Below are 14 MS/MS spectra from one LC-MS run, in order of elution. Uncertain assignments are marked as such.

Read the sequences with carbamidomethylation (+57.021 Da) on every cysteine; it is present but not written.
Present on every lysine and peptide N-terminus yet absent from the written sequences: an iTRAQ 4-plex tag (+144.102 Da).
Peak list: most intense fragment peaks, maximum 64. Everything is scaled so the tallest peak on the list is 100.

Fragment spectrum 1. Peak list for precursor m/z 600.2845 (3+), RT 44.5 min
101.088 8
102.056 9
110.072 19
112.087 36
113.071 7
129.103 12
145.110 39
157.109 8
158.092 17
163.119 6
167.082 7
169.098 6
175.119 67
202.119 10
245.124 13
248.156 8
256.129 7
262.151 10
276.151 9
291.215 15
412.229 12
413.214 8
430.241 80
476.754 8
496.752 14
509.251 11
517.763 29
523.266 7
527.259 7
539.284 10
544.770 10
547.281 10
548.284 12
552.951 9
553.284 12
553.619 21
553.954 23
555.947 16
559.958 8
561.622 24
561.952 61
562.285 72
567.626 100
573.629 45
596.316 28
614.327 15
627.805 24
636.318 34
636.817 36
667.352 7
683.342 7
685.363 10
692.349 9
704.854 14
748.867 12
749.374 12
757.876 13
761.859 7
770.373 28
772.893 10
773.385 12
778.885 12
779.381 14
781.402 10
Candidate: MTSERERAPS(ph)PASR
Estimated probability: 99%
Formula: C66[13C]3H120N24[15N]O27PS
Species: Mus musculus
Precursor neutral mass: 1797.832 Da
Explained peaks:
mz,ion
102.06,Imm-E
112.09,Imm-R-NH3
145.11,cleaved tag
157.11,y1-H2O
158.09,y1-NH3
175.12,y1
245.12,y2-NH3
248.16,a1
256.13,PAS internal
262.15,y2
276.15,b1
412.23,y4-H2O
413.21,y4-NH3
430.24,y4
476.75,y9-H3PO4^2
509.25,b7-NH3^2
517.76,b7^2
544.77,b8-NH3^2
553.28,b8^2
567.63,precursor-H3PO4^3
596.32,y6-H3PO4
636.32,b10-H3PO4^2
636.82,b10-H3PO4^2 iso1
667.35,y7-H3PO4
749.37,b5

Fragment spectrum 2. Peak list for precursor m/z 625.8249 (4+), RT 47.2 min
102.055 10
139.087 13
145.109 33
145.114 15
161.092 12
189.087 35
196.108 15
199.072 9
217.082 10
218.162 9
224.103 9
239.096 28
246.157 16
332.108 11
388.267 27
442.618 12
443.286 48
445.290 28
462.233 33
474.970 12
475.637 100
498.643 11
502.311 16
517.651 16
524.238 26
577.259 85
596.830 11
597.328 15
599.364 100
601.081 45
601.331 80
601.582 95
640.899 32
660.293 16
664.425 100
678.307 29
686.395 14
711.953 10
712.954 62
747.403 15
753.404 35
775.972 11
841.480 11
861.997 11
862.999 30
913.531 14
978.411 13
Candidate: TSEDTSSGS(ph)PPKKSPGGPK
Estimated probability: 80%
Other possibilities: TSEDTSS(ph)GSPPKKSPGGPK (10%); TSEDTS(ph)SGSPPKKSPGGPK (5%)
The site of the modification is ambiguous.
Species: Mus musculus
Precursor neutral mass: 2499.270 Da
Explained peaks under the best match:
mz,ion
102.06,Imm-E
145.11,cleaved tag
161.09,TS-CO internal
189.09,TS internal
199.07,SE-H2O internal
217.08,SE internal
218.16,a1
246.16,b1
332.11,SED internal
388.27,y2
443.29,y9^3
445.29,y3
462.23,b3
475.64,y10^3
502.31,y4
577.26,b4
599.36,y5
601.33,precursor-H3PO4^4
601.58,precursor-H3PO4^4 iso1
660.29,b5-H2O
664.43,y9^2
678.31,b5
686.40,y6
712.95,y10^2
775.97,y12-H3PO4^2
863.00,y14-H3PO4^2
913.53,y15-H3PO4^2
978.41,b9-H3PO4

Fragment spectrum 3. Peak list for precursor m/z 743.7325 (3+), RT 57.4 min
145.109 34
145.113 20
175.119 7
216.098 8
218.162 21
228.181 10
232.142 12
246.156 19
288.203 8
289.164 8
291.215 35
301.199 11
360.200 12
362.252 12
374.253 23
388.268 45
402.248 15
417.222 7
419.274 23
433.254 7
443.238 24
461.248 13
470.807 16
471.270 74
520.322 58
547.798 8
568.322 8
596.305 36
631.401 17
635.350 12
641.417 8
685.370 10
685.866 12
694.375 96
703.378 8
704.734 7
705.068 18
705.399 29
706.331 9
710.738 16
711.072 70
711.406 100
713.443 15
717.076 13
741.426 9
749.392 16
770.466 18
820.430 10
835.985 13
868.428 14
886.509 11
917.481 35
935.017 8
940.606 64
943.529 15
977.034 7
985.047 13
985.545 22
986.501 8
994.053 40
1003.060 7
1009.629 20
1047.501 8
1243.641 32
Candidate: TNTMNGSKS(ph)PVISRPK
Estimated probability: 99%
Formula: C83[13C]9H162N26[15N]3O30PS
Species: Mus musculus
Precursor neutral mass: 2228.176 Da
Explained peaks:
mz,ion
145.11,cleaved tag
216.10,NT internal
218.16,a1
246.16,b1
291.22,y1
360.20,b2
388.27,y2
433.25,a3
443.24,b3-H2O
461.25,b3
470.81,y7^2
596.31,b9-H3PO4^2
631.40,y4
641.42,y9-H3PO4^2
706.33,b5
711.07,precursor-H3PO4^3
711.41,precursor-H3PO4^3 iso1
713.44,y11-H3PO4^2
770.47,y12-H3PO4^2
835.99,y13-H3PO4^2
886.51,y14-H3PO4^2
940.61,y7
943.53,y15-H3PO4^2
1009.63,y8-H3PO4

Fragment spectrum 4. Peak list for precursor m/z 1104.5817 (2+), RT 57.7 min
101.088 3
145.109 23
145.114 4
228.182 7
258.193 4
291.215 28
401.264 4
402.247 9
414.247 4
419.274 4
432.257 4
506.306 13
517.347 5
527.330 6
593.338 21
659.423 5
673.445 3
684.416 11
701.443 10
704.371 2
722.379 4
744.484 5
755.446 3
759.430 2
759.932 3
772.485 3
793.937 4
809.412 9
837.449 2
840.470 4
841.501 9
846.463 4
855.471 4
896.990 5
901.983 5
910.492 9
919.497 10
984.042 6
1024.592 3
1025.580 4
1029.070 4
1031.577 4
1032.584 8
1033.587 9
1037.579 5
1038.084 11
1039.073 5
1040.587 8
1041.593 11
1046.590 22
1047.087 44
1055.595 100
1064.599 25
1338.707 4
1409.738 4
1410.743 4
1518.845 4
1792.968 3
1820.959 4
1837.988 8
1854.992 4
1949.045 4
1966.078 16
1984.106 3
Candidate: LSSLRAS(ph)TSKSESSQK
Estimated probability: 50%
Other possibilities: LSSLRASTS(ph)KSESSQK (30%); LSSLRAST(ph)SKSESSQK (15%)
The site of the modification is ambiguous.
Species: Mus musculus
Precursor neutral mass: 2207.149 Da
Explained peaks under the best match:
mz,ion
145.11,cleaved tag
258.19,b1
291.22,y1
401.26,y2-H2O
402.25,y2-NH3
414.25,b3-H2O
419.27,y2
432.26,b3
506.31,y3
527.33,b4-H2O
593.34,y4
673.45,a5
684.42,b5-NH3
701.44,b5
704.37,y5-H2O
722.38,y5
744.48,a6
755.45,b6-NH3
759.43,b12-H3PO4^2
759.93,b12-H3PO4^2 iso1
772.49,b6
809.41,y6
841.50,b7-H3PO4
846.46,b14-H3PO4^2
910.49,b15-H3PO4^2
1055.60,precursor-H3PO4^2
1338.71,y10-H3PO4
1409.74,y11-H3PO4
1410.74,y11-H3PO4 iso1

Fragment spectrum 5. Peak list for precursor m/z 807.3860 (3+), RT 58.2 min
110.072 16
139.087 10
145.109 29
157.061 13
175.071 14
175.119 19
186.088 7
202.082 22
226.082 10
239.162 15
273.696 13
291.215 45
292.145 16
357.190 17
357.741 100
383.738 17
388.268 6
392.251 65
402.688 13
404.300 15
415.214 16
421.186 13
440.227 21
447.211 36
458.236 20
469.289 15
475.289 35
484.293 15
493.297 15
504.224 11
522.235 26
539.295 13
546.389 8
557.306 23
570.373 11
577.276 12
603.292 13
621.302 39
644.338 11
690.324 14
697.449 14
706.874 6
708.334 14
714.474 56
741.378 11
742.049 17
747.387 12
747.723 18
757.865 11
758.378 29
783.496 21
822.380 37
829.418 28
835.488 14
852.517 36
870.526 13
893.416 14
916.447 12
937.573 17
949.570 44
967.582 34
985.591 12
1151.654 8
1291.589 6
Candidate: M(ox)ETVSNASSSSNPSS(ph)PGRIK
Estimated probability: 95%
Formula: C89[13C]6H163N28[15N]2O39PS
Species: Mus musculus
Precursor neutral mass: 2419.136 Da
Explained peaks:
mz,ion
145.11,cleaved tag
157.06,SS-H2O internal
175.07,SS internal
186.09,NA internal
202.08,SN internal
291.22,y1
292.15,b1
357.19,b2-CH4SO
357.74,y5^2
392.25,y6-H3PO4^2
404.30,y2
421.19,b2
458.24,b3-CH4SO
484.29,y8-H3PO4^2
504.22,b3-H2O
522.24,b3
557.31,b4-CH4SO
603.29,b4-H2O
621.30,b4
644.34,b5-CH4SO
690.32,b5-H2O
697.45,y5-NH3
708.33,b5
714.47,y5
758.38,b6-CH4SO
783.50,y6-H3PO4
822.38,b6
829.42,b7-CH4SO
870.53,y7-H3PO4
893.42,b7
916.45,b8-CH4SO
967.58,y8-H3PO4
1291.59,b12-CH4SO

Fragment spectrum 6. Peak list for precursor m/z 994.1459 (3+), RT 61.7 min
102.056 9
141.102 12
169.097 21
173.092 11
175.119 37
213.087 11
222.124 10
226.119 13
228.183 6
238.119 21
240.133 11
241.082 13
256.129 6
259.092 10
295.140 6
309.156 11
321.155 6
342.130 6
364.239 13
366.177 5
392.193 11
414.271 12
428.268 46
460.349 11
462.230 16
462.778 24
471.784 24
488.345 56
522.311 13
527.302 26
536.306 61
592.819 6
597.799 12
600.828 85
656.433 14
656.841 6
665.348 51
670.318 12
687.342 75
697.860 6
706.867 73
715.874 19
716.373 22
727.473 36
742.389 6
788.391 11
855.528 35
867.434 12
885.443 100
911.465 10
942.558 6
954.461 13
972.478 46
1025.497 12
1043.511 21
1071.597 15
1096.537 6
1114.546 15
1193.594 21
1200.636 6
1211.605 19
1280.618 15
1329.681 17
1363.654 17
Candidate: AKPAAQSEEETATS(ph)PAASPTPQSAER
Estimated probability: 90%
Formula: C115[13C]6H199N34[15N]2O49P
Species: Mus musculus
Precursor neutral mass: 2979.416 Da
Explained peaks:
mz,ion
102.06,Imm-E
141.10,PA-CO internal
169.10,PA internal
173.09,TA internal
175.12,y1
226.12,PQ internal
238.12,ASP-H2O internal
240.13,PAA internal
241.08,EE-H2O internal
256.13,ASP internal
259.09,EE internal
364.24,b5^2
428.27,b6^2
460.35,a2
462.23,y4
462.78,b7-H2O^2
471.78,b7^2
488.35,b2
527.30,b8-H2O^2
536.31,b8^2
600.83,b9^2
656.43,b4
656.84,b10-NH3^2
665.35,b10^2
670.32,y6-NH3
687.34,y6
706.87,b11-H2O^2
715.87,b11^2
716.37,b11^2 iso1
727.47,b5
742.39,b12-H2O^2
788.39,y7
855.53,b6
867.43,y8-H2O
885.44,y8
942.56,b7
954.46,y9-H2O
972.48,y9
1025.50,y10-H2O
1043.51,y10
1071.60,b8
1096.54,y11-H2O
1114.55,y11
1193.59,y12-H2O
1200.64,b9
1211.61,y12
1280.62,y13-H3PO4
1329.68,b10

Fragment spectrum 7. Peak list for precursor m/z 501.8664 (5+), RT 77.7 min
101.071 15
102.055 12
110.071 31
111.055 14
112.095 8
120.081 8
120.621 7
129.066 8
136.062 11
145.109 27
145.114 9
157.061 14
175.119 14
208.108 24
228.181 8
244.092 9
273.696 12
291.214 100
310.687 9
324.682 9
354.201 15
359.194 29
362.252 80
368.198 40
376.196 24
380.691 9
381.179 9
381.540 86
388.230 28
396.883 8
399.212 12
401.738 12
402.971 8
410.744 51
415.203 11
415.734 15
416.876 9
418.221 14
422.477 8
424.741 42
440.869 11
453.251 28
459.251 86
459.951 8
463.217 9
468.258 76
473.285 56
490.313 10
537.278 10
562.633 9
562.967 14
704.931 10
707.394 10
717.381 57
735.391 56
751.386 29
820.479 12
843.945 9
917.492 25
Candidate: RYPSSISSS(ph)PQKDLTQAK
Estimated probability: 55%
Other possibilities: RYPSSIS(ph)SSPQKDLTQAK (25%); RYPSSISS(ph)SPQKDLTQAK (5%)
The site of the modification is ambiguous.
Precursor neutral mass: 2504.296 Da
Explained peaks under the best match:
mz,ion
101.07,Imm-Q
145.11,cleaved tag
291.21,y1
324.68,b4^2
359.19,b5-H2O^2
362.25,y2
368.20,b5^2
388.23,KD internal
415.73,b6-H2O^2
424.74,b6^2
459.25,b7-H2O^2
468.26,b7^2
473.29,y3-NH3
490.31,y3
707.39,a5
717.38,b5-H2O
735.39,b5
917.49,b7-H2O

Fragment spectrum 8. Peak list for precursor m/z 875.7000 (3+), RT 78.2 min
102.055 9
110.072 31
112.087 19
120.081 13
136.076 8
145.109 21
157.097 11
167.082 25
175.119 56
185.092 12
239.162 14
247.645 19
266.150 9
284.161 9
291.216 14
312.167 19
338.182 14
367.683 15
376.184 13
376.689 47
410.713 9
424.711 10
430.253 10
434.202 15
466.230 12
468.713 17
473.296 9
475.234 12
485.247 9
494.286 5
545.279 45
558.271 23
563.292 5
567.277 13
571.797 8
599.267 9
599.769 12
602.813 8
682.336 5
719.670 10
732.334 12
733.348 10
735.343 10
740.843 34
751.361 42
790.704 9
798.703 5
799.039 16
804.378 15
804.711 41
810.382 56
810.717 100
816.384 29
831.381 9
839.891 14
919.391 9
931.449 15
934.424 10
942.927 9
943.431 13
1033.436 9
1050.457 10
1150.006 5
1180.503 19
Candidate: ERDHS(ph)PTPSVFNS(ph)DEERYR
Estimated probability: 98%
Formula: C101[13C]3H159N32[15N]O43P2
Species: Mus musculus
Precursor neutral mass: 2624.078 Da
Explained peaks:
mz,ion
102.06,Imm-E
110.07,Imm-H
112.09,Imm-R-NH3
120.08,Imm-F
136.08,Imm-Y
145.11,cleaved tag
157.10,PS-CO internal
167.08,PS-H2O internal
175.12,y1
185.09,PS internal
247.65,y3^2
266.15,PSV-H2O internal
284.16,PSV internal
312.17,y4^2
338.18,y2
367.68,y5-H2O^2
376.18,b5-H3PO4^2
376.69,y5^2
424.71,b6-H3PO4^2
430.25,b2
434.20,y6^2
468.71,y7-H3PO4^2
475.23,b7-H3PO4^2
494.29,y3
545.28,b3
567.28,b9-H3PO4^2
599.27,y9-H3PO4^2
599.77,y9-H3PO4^2 iso1
682.34,b4
735.34,y5-NH3
740.84,y12-H3PO4^2
751.36,b5-H3PO4
839.89,y14-H3PO4^2
1050.46,y8-H3PO4

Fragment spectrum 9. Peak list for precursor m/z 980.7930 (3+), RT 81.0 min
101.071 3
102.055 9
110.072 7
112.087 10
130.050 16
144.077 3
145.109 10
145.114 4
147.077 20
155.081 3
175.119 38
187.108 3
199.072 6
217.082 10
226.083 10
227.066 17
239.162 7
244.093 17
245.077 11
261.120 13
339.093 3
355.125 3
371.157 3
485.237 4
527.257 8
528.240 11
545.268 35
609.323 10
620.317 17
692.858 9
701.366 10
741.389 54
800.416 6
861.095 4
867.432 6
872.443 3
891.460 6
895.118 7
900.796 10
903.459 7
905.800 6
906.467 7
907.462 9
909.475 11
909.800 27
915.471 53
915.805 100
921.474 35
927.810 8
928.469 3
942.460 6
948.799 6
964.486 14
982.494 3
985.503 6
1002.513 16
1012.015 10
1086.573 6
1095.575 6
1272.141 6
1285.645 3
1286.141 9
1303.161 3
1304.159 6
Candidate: TGTFS(ph)PQRGSPTPSPRPGS(ph)PVPGSER
Estimated probability: 40%
Other possibilities: T(ph)GTFSPQRGSPTPSPRPGS(ph)PVPGSER (25%); TGTFSPQRGS(ph)PTPSPRPGS(ph)PVPGSER (10%)
The site of the modification is ambiguous.
Precursor neutral mass: 2939.357 Da
Explained peaks under the best match:
mz,ion
101.07,Imm-Q
102.06,Imm-E
112.09,Imm-R-NH3
145.11,cleaved tag
175.12,y1
371.16,PGSE internal
527.26,y5-H2O
528.24,y5-NH3
545.27,y5
609.32,y12-H3PO4^2
620.32,b5-H3PO4
701.37,y14-H3PO4^2
741.39,y7
800.42,y16-H3PO4^2
867.43,y9-H3PO4
872.44,y18-H3PO4^2
964.49,y10-H3PO4

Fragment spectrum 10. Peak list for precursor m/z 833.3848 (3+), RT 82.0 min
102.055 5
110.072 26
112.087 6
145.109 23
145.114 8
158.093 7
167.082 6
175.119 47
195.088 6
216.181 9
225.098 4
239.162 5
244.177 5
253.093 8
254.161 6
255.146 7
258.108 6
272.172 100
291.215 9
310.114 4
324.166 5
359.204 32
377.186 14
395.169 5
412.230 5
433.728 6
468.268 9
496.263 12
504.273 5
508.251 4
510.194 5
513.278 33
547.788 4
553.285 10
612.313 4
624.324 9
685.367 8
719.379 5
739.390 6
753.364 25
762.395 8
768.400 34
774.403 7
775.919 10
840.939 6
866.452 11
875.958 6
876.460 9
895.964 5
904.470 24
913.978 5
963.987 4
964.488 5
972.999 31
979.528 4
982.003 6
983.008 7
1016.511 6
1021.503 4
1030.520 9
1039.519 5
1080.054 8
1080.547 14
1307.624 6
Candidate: VDHGAEIITQS(ph)PSRSSVAS(ph)PR
Estimated probability: 80%
Other possibilities: VDHGAEIIT(ph)QSPSRSSVAS(ph)PR (10%)
The site of the modification is ambiguous.
Species: Mus musculus
Precursor neutral mass: 2497.133 Da
Explained peaks under the best match:
mz,ion
102.06,Imm-E
110.07,Imm-H
112.09,Imm-R-NH3
145.11,cleaved tag
158.09,y1-NH3
175.12,y1
195.09,HG internal
216.18,a1
225.10,DH-CO internal
244.18,b1
253.09,DH internal
254.16,y2-H2O
255.15,y2-NH3
258.11,GAE internal
272.17,y2
310.11,DHG internal
359.20,b2
377.19,b6^2
395.17,HGAE internal
412.23,y4-H3PO4
433.73,b7^2
468.27,a3
496.26,b3
510.19,ITQS(ph) internal
513.28,y10-H3PO4^2
553.29,b4
624.32,b5
685.37,y7-H3PO4
753.36,b6
866.45,b7
979.53,b8
1021.50,b18-H2O^2

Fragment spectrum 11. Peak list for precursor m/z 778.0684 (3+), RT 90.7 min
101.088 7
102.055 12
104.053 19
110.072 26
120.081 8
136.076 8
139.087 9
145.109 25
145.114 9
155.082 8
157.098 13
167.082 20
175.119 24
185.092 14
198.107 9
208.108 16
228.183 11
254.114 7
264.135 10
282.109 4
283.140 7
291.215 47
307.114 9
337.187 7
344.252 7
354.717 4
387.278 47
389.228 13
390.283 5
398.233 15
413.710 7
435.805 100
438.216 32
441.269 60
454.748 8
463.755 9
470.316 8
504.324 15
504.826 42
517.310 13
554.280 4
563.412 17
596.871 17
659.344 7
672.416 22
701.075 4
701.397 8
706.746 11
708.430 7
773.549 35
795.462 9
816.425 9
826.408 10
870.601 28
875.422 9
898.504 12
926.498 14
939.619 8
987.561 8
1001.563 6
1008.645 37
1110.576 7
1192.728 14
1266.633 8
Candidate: RAS(ph)PGLSMPSSS(ph)PPIKK
Estimated probability: 95%
Formula: C87[13C]9H168N25[15N]3O32P2S
Species: Mus musculus
Precursor neutral mass: 2331.183 Da
Explained peaks:
mz,ion
104.05,Imm-M
145.11,cleaved tag
155.08,PG internal
157.10,PS-CO internal
167.08,PS-H2O internal
185.09,PS internal
291.22,y1
344.25,a2
354.72,b6-H3PO4^2
387.28,y4^2
398.23,b7-H3PO4^2
435.81,y5^2
438.22,b7-H2O^2
441.27,b3-H3PO4
463.76,b8-H3PO4^2
470.32,y6-H3PO4^2
563.41,y2
708.43,b6-H3PO4
773.55,y4
795.46,b7-H3PO4
870.60,y5
875.42,b7-H2O
926.50,b8-H3PO4
939.62,y6-H3PO4
1110.58,b10-H3PO4

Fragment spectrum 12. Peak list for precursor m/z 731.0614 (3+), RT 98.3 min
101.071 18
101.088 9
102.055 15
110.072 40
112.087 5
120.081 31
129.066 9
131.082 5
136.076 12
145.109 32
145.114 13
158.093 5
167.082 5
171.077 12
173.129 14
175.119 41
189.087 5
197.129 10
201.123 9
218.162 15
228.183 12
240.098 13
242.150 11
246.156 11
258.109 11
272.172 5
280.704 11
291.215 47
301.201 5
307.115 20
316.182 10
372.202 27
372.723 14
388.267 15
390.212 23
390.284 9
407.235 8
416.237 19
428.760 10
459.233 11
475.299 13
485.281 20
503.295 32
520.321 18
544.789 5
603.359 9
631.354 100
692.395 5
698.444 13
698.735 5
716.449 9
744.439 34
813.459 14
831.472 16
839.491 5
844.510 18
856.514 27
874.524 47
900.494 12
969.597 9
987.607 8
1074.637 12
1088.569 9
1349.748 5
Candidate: TGSLQLSSTSIGTSS(ph)LKR
Estimated probability: 50%
Other possibilities: TGSLQLSSTSIGTS(ph)SLKR (40%); TGSLQLSSTSIGT(ph)SSLKR (5%)
The site of the modification is ambiguous.
Species: Mus musculus
Precursor neutral mass: 2190.162 Da
Explained peaks under the best match:
mz,ion
101.07,Imm-Q
112.09,Imm-R-NH3
145.11,cleaved tag
158.09,y1-NH3
171.08,ST-H2O internal
173.13,SL-CO internal
175.12,y1
189.09,ST internal
201.12,SL internal
218.16,a1
242.15,LQ internal
246.16,b1
280.70,y3^2
372.20,b3-H2O
390.21,b3
475.30,a4
485.28,b4-H2O
503.30,b4
603.36,a5
631.35,b5
716.45,y5-H3PO4
744.44,b6
813.46,b7-H2O
831.47,b7
874.52,y7-H3PO4
900.49,b8-H2O
987.61,y8-H3PO4
1074.64,y9-H3PO4
1088.57,b10-H2O
1349.75,y12-H3PO4

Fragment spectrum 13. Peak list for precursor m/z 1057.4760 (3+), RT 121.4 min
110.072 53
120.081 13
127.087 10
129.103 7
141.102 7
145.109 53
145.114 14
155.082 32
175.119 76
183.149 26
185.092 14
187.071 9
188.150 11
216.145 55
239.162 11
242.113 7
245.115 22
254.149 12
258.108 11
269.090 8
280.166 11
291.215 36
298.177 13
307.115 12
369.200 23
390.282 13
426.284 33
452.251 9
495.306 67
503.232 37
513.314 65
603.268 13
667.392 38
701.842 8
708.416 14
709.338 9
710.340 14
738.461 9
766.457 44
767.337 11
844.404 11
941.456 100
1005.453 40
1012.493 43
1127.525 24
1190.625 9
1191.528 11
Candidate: APLSPGVTT(ph)TLTDDEDAADAPGTFSM(ox)GHR
Estimated probability: 40%
Other possibilities: APLSPGVT(ph)TTLTDDEDAADAPGTFSM(ox)GHR (30%); APLSPGVTTT(ph)LTDDEDAADAPGTFSM(ox)GHR (15%); APLSPGVTTTLT(ph)DDEDAADAPGTFSM(ox)GHR (5%)
The site of the modification is ambiguous.
Species: Mus musculus
Precursor neutral mass: 3169.406 Da
Explained peaks under the best match:
mz,ion
110.07,Imm-H
120.08,Imm-F
127.09,PG-CO internal
145.11,cleaved tag
155.08,PG internal
175.12,y1
185.09,SP internal
187.07,DA internal
188.15,a1
216.15,b1
242.11,SPG internal
254.15,PGV internal
258.11,DAA internal
280.17,PLS-H2O internal
298.18,PLS internal
369.20,y3
426.28,b3
452.25,PLSPG internal
495.31,b4-H2O
503.23,y9^2
513.31,b4
603.27,y5
667.39,b6
738.46,a7
766.46,b7
844.40,y8-CH4SO
941.46,y9-CH4SO
1005.45,y9
1012.49,y10-CH4SO
1127.53,y11-CH4SO
1191.53,y11

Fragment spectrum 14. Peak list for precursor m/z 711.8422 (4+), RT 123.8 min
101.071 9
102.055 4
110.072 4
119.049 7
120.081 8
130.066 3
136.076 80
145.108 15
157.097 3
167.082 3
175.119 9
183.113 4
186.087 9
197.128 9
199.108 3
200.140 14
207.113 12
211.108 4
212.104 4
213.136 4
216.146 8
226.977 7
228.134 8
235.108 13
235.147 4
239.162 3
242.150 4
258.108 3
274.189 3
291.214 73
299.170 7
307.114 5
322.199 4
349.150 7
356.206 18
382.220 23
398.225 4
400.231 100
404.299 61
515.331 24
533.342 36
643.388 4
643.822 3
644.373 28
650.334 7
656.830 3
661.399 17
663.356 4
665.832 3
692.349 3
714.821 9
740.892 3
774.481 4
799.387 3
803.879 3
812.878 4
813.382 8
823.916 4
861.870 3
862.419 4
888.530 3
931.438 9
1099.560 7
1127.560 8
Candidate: ATT(ph)PPNQGRPDS(ph)PVYANLQELK
Estimated probability: 75%
Other possibilities: AT(ph)TPPNQGRPDS(ph)PVYANLQELK (15%)
The site of the modification is ambiguous.
Species: Mus musculus
Precursor neutral mass: 2843.340 Da
Explained peaks under the best match:
mz,ion
101.07,Imm-Q
102.06,Imm-E
136.08,Imm-Y
145.11,cleaved tag
186.09,QG internal
197.13,PV internal
200.14,NL-CO internal
207.11,YA-CO internal
212.10,PN internal
216.15,b1
228.13,NL internal
235.11,YA internal
242.15,LQ internal
258.11,QE internal
274.19,y1-NH3
291.21,y1
299.17,ANL internal
322.20,y4-H2O^2
349.15,YAN internal
400.23,b3-H3PO4
404.30,y2
515.33,y3-H2O
533.34,y3
643.39,y4-H2O
644.37,y4-NH3
650.33,PPNQGR internal
661.40,y4
714.82,b12-H3PO4^2
774.48,y5
812.88,b14-H3PO4^2
861.87,b14^2
888.53,y6

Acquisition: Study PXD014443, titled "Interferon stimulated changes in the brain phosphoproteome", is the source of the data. The sample was prepared from Mus musculus. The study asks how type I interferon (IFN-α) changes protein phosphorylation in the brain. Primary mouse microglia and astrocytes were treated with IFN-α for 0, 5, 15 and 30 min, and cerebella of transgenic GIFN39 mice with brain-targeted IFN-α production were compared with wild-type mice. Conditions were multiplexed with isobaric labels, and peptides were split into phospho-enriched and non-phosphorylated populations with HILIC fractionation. Proteins were cut into peptides with trypsin. Instrument: Q Exactive.